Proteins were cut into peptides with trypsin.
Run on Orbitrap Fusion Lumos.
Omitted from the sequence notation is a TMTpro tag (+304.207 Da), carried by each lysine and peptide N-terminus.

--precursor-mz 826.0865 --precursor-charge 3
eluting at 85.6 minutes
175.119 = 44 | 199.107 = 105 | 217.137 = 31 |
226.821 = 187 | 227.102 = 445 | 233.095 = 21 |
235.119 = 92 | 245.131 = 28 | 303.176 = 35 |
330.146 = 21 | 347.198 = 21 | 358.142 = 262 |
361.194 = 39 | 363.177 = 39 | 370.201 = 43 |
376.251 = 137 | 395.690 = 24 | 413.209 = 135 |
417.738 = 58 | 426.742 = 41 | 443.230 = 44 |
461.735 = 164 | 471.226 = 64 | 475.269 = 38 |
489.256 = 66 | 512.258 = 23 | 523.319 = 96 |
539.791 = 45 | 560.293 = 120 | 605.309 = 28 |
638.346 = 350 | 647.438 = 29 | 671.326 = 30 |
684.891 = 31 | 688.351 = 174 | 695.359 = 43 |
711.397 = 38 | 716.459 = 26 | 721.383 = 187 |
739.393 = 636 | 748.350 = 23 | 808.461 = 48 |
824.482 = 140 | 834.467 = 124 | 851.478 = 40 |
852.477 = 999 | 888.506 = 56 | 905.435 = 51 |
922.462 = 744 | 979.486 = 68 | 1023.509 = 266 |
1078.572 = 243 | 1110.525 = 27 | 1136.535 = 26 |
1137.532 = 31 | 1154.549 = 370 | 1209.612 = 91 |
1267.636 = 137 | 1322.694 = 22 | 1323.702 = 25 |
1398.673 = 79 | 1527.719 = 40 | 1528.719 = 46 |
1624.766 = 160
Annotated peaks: 175.12 (y1); 199.11 (int. TP); 227.10 (int. PE); 233.10 (int. MT); 235.12 (int. PH); 245.13 (y3^2); 303.18 (y2); 330.15 (int. MTP); 358.14 (int. PEM); 363.18 (int. PHQ); 376.25 (b1); 413.21 (y6^2); 443.23 (int. IMTP); 461.74 (y7^2); 471.23 (int. LPEM); 489.26 (y3); 512.26 (y8^2); 523.32 (b2); 560.29 (y4); 638.35 (b3); 671.33 (y5-17); 688.35 (y5); 711.40 (a4); 721.38 (b4-18); 739.39 (b4); 748.35 (int. PHQAWQ); 824.48 (a5); 834.47 (b5-18); 852.48 (b5); 905.44 (y7-17); 922.46 (y7); 1023.51 (y8); 1078.57 (b7); 1136.54 (y9-18); 1137.53 (y9-17); 1154.55 (y9); 1209.61 (b8); 1267.64 (y10); 1322.69 (b9); 1323.70 (b9 M+1); 1398.67 (y11); 1527.72 (y12); 1528.72 (y12 M+1); 1624.77 (y13)
Best match: AFDTLPEMIMTPHQAWQR
Posterior probability: 0.99
Calculated mass: 2475.2364 Da; Error: +0.5 ppm; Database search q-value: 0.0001; Residues whose order the peaks leave open: none